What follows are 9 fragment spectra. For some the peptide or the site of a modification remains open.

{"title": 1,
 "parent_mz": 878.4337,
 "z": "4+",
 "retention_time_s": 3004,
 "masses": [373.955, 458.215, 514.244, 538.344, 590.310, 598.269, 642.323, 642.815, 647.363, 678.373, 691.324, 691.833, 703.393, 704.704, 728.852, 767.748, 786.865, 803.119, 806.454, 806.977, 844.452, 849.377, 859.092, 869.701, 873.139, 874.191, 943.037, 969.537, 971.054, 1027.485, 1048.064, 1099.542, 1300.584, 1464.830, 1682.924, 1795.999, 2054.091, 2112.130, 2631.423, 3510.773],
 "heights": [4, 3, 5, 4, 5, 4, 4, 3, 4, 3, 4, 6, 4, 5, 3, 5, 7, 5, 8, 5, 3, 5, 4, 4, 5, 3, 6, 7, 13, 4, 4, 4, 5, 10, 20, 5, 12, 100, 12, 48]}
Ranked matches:
  LVRPDDTDDADSVGDGSLAFPNHVSVKIPFGNR, 0.90
Cleavages seen: 11 of 32
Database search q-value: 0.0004
Cleavage: one end was not made by the enzyme
Order not fixed by the main ion series: L1-D9, A10-S12, G16-S17, P21-K27, P29-R33
Matched peaks: 590.310: y5, 703.393: y6, 1464.830: y13, 806.454: y14++, 1682.924: y15, 1795.999: y16, 647.363: y18+++, 2112.130: y20, 704.704: y20+++, 1027.485: b9, 514.244: b9++, 1300.584: b12, 728.852: b14++, 1048.064: y20-NH3++, 678.373: b6-H2O, 598.269: b11-H2O++, 691.324: b13-H2O++, 849.377: b17-H2O++, 874.191: precursor-NH3++++, 3510.773: precursor

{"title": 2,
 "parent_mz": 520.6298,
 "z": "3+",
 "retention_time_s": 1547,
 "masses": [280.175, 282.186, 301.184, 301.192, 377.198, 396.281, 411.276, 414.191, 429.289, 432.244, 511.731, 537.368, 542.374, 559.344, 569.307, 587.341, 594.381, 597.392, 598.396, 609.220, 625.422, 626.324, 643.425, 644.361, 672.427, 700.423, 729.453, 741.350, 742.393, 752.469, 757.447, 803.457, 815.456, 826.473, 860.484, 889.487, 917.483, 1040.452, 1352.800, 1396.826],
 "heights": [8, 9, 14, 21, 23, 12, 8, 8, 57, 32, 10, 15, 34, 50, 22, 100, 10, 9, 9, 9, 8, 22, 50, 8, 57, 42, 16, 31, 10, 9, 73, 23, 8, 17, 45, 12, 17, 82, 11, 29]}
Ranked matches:
  YGRPLLGC(+57.02)TIKPK(+57.02), 0.55
  YGRPLLGC(+57.02)TIK(+57.02)PK, 0.10
The fragments leave the site open.
Matched peaks for the leading candidate: 301.192: y2, 429.289: y3, 542.374: y4, 643.425: y5, 803.457: y6, 860.484: y7, 1396.826: y12, 377.198: b3, 587.341: b5, 700.423: b6, 757.447: b7, 917.483: b8, 411.276: y3-H2O, 625.422: y5-H2O, 559.344: a5, 672.427: a6, 729.453: a7, 889.487: a8

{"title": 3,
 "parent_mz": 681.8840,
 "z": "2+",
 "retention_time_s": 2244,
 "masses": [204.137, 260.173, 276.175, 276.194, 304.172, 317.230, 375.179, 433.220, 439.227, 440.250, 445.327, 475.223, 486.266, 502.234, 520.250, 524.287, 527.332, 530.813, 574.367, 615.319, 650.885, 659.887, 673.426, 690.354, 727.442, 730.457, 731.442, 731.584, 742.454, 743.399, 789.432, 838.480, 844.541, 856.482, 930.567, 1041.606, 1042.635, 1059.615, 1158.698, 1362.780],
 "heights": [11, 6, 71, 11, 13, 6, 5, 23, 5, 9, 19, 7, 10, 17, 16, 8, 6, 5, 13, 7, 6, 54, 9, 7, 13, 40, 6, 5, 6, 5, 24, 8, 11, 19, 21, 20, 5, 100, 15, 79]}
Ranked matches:
  (+57.02)-FVESLGVEKIGK, 0.75
Matched peaks: 204.137: y2, 445.327: y4, 574.367: y5, 673.426: y6, 730.457: y7, 930.567: y9, 1059.615: y10, 1158.698: y11, 304.172: b2, 433.220: b3, 520.250: b4, 690.354: b6, 789.432: b7, 1041.606: y10-H2O, 502.234: b4-H2O, 615.319: b5-H2O, 276.175: a2, 1362.780: precursor

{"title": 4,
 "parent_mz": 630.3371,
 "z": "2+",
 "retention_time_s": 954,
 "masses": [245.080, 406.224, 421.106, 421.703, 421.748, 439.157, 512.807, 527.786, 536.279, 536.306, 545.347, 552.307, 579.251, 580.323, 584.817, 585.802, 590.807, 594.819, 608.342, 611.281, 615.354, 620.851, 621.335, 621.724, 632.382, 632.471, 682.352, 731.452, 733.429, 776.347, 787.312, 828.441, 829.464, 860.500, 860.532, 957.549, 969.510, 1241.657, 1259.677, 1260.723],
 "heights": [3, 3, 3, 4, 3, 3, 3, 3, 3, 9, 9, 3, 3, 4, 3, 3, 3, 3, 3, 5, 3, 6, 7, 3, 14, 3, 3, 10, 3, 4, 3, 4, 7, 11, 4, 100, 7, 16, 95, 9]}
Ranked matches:
  TSNPEVSIREK, 0.99
Cleavages seen: 6 of 10
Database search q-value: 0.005
Cleavage: one end was not made by the enzyme
Order not fixed by the main ion series: T1-S2, I8-K11
Matched peaks: 545.347: y4, 632.382: y5, 731.452: y6, 860.500: y7, 957.549: y8, 536.306: y9++, 615.354: y5-NH3, 421.748: y7-H2O++, 527.786: y9-NH3++, 611.281: b6-NH3, 621.335: precursor-H2O++, 1259.677: precursor

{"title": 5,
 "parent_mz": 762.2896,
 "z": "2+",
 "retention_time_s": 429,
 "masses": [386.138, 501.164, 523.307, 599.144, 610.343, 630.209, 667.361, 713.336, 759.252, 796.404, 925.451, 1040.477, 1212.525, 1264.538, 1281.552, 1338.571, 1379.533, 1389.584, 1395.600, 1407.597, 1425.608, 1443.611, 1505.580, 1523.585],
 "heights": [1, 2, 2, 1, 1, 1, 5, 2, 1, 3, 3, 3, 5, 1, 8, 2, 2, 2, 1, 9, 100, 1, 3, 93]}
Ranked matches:
  SGS(+79.97)GDDEEGSYGRK, 0.85
  S(+79.97)GSGDDEEGSYGRK, 0.15
The fragments leave the site open.
Cleavages seen: 8 of 13
Order not fixed by the main ion series: S1-G2, G4-D5, Y11-K14
Matched peaks for the leading candidate: 523.307: y4, 610.343: y5, 667.361: y6, 796.404: y7, 925.451: y8, 1040.477: y9, 1212.525: y11, 1379.533: y12, 599.144: b6, 1281.552: y12-H3PO4, 1338.571: y13-H3PO4, 386.138: b5-H3PO4, 501.164: b6-H3PO4, 630.209: b7-H3PO4, 759.252: b8-H3PO4, 1523.585: precursor

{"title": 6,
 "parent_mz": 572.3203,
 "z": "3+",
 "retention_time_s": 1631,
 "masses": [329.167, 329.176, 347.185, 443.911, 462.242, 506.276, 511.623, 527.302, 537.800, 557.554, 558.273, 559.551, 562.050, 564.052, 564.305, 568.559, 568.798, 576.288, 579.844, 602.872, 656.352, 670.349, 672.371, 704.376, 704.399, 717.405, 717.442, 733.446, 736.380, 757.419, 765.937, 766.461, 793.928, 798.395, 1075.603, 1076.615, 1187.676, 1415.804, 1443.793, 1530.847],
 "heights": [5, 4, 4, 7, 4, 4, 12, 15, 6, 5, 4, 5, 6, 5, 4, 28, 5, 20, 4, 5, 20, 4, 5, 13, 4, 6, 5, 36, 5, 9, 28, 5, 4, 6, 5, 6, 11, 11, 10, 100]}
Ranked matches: not identified

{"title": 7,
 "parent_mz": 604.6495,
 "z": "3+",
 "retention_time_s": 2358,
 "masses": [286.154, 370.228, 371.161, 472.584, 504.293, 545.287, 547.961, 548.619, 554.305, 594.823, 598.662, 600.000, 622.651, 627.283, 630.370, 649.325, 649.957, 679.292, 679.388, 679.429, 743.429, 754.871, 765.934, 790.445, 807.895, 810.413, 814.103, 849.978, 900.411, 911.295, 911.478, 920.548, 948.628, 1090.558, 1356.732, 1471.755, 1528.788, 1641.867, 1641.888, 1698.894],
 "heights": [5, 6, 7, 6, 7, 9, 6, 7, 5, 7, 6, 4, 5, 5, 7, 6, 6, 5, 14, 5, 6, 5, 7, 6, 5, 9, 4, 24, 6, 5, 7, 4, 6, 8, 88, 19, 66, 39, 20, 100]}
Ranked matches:
  IGLGDPAVNK(+57.02)C(+57.02)C(+57.02)PLLK, 0.40
Matched peaks: 630.370: y5, 545.287: y8++, 594.823: y9++, 1356.732: y11, 1471.755: y12, 1528.788: y13, 1641.867: y14, 547.961: y14+++, 1698.894: y15, 598.662: precursor-H2O+++

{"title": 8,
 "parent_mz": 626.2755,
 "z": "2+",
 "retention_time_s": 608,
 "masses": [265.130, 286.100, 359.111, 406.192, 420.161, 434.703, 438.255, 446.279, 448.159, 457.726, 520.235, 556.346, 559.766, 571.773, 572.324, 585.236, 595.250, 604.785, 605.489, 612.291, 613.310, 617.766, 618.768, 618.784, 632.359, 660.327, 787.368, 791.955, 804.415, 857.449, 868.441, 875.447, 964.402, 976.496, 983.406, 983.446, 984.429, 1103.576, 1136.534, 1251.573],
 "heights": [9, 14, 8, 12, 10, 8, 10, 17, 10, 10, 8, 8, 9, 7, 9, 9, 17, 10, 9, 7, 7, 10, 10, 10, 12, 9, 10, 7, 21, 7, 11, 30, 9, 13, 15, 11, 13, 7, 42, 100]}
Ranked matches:
  DC(+57.02)TAGDWK(+57.02)NK, 0.65
  DC(+57.02)TAGDWKNK(+57.02), 0.05
The fragments leave the site open.
Matched peaks for the leading candidate: 446.279: y3, 632.359: y4, 804.415: y6, 875.447: y7, 976.496: y8, 1136.534: y9, 448.159: b4, 857.449: y7-H2O, 559.766: y9-H2O++, 359.111: b3-H2O, 420.161: a4, 617.766: precursor-NH3++

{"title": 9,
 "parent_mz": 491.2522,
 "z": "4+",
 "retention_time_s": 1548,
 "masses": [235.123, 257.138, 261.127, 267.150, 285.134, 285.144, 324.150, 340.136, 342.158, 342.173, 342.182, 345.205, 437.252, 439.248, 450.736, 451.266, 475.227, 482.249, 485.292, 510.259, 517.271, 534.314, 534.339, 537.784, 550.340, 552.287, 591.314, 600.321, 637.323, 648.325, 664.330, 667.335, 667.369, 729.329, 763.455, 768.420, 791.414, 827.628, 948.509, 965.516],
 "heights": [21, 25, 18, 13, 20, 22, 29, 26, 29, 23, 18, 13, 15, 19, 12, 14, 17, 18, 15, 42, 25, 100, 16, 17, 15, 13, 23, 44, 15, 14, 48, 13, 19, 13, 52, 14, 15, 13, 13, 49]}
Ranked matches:
  HFGPAPGVPHSN(+0.98)TKPYVR, 0.90
Cleavages seen: 9 of 17
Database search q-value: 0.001
Order not fixed by the main ion series: H1-F2, P4-A5, P6-G7, P9-H10, S11-N12, T13-K14, Y16-R18
Matched peaks: 437.252: y3, 534.314: y4, 763.455: y6, 965.516: y8, 600.321: y10++, 285.134: b2, 342.158: b3, 510.259: b5, 664.330: b7, 517.271: y4-NH3, 591.314: y10-H2O++, 324.150: b3-H2O, 257.138: a2, 235.123: internal PH, 261.127: internal PY

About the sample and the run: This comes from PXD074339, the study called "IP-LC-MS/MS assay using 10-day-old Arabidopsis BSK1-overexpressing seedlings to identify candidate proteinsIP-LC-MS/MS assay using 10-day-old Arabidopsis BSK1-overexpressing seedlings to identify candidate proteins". The sample was obtained from Arabidopsis thaliana. Peptides were produced with trypsin as the protease. The spectra come from timsTOF Pro, and fragmentation was by CID.